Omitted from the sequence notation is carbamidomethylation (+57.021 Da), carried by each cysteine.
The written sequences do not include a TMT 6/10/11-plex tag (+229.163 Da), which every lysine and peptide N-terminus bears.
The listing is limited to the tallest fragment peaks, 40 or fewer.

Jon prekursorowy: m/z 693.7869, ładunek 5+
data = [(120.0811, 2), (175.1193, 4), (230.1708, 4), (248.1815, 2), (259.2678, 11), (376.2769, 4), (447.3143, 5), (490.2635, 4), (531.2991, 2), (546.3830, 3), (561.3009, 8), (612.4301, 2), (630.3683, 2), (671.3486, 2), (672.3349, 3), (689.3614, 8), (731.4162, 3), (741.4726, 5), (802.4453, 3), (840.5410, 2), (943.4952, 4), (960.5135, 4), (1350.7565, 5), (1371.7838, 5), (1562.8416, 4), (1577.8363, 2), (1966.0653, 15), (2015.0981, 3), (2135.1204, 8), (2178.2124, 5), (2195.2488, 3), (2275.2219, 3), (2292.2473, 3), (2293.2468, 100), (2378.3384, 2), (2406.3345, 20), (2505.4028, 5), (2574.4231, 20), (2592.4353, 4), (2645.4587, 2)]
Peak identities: 175.1193 y1 +R; 490.2635 y4 +SID; 561.3009 y5 +A; 689.3614 y6 +Q; 802.4453 y7 +L; 960.5135 y9 +SA; 531.2991 b3 +ETA; 630.3683 b4 +V; 731.4162 b5 +T; 943.4952 b7 +PD; 1371.7838 b9 +KA; 1966.0653 b14; 2178.2124 b16 +VI; 2293.2468 b17 +D; 2406.3345 b18 +L; 2505.4028 b19 +V; 2592.4353 b20 +S; 671.3486 y6-H2O; 672.3349 y6-NH3; 2275.2219 b17-H2O; 2574.4231 b20-H2O; 2645.4587 b21-H2O; 2378.3384 a18; 230.1708 whole tag
Assignment: ETAVTPDKAPPREDVIDLVSALQASIDR
Estimated confidence: 0.99
Chemical formula: C145[13C]8H256N38[15N]2O50 | Intensity explained: 79% | Cleavages seen: 16 of 27 | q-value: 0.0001 | Residues whose order the peaks leave open: E1-A3, P6-D7, K8-A9, P10-D14, V15-I16, S25-D27

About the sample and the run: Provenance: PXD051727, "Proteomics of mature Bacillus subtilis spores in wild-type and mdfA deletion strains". Sampled organism(s): Bacillus subtilis PY79. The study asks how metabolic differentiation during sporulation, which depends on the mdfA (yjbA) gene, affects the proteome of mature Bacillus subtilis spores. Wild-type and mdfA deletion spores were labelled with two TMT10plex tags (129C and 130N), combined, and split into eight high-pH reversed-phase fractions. Sample conditions: strain: PY79; material: mature spores; extract: high pH reversed-phase peptide fraction; fraction: 4. Digestion of the proteins employed trypsin. Note that the instrument was Orbitrap Fusion.